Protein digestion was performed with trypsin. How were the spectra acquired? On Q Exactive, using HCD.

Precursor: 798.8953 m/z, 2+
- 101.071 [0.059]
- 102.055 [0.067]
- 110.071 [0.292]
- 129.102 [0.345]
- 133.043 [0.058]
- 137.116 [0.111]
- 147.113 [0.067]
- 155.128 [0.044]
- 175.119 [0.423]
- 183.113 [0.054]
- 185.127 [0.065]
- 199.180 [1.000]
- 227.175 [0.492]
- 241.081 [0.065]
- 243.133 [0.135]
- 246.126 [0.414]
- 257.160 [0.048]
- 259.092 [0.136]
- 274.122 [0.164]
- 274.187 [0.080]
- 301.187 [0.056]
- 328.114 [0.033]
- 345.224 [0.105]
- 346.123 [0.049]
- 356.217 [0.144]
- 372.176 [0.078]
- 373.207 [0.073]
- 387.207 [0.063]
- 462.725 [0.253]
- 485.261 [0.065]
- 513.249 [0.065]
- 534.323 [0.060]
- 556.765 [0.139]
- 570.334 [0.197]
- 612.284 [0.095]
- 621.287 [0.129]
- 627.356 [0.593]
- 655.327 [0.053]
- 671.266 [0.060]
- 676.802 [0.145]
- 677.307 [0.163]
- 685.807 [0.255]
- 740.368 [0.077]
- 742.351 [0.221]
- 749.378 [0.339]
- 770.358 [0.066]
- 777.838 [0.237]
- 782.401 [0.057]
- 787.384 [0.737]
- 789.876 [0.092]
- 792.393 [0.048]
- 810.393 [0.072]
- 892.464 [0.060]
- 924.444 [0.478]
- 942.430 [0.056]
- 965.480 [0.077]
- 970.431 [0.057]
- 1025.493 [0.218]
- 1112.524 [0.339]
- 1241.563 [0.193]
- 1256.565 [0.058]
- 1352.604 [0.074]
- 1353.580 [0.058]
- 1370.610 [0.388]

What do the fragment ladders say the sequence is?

Charge 2+ and m/z 798.8953 put the neutral mass of the precursor at 1595.776 Da.

y ladder (C-terminus first), start = water + proton (19.018):
y1 175.119: +156.101 = R
y2 274.187: +99.068 = V
y3 345.224: +71.037 = A
y5 570.334: +225.110 = a mass that would fit P + Q
y6 627.356: +57.022 = G
y7 787.384: +160.028 = C(+57.02)
y8 924.444: +137.060 = H
y9 1025.493: +101.049 = T
y10 1112.524: +87.031 = S
y11 1241.563: +129.039 = E
y12 1370.610: +129.047 = E
Interval from the last y ion to the full peptide (MH+): 226.17 = a mass that would fit L/I + L/I

Series: b; read from: N-terminus; start: a proton (1.007):
b2 227.175: +226.168 = a mass that would fit L/I + L/I
b3 356.217: +129.042 = E
b4 485.261: +129.044 = E
b? 810.393: +325.132 = a gap (residues unknown)
b? 970.431: +160.038 = C(+57.02)

These singly charged ions give only part of the sequence: [gap 226.168]EESTHC[Carbamidomethyl]G[gap 225.110]AVR.

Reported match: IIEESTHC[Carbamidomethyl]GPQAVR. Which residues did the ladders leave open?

The gap of 226.168 is II, calculated 226.168.
The gap of 225.110 is PQ, calculated 225.111.
Calculated mass 1595.773 Da; observed 1595.776 Da.

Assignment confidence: 99%
Fragment ions: 199.180 a2; 787.384 y7; 627.356 y6; 227.175 b2; 924.444 y8; 175.119 y1; 1370.610 y12; 1112.524 y10; 110.071 imm. H; 685.807 y12^2; 462.725 y8^2; 742.351 y13^2; 1025.493 y9; 570.334 y5; 1241.563 y11; 677.307 y12-H2O^2 13C; 676.802 y12-H2O^2; 356.217 b3; 556.765 y10^2; 259.092 int. EE; 243.133 int. IE; 621.287 y11^2; 345.224 y3; 612.284 y11-H2O^2; 274.187 y2; 372.176 int. IEE; 1352.604 y12-H2O; 810.393 b7; 102.055 imm. E; 770.358 y7-NH3; 241.081 int. EE-H2O; 513.249 y9^2; 485.261 b4; 101.071 imm. Q; 133.043 imm. C(cam); 1353.580 y12-NH3; 782.401 a7; 970.431 b8; 942.430 a8; 655.327 b6-H2O; 346.123 int. EES; 257.160 y2-NH3; 792.393 b7-H2O; 328.114 int. EES-H2O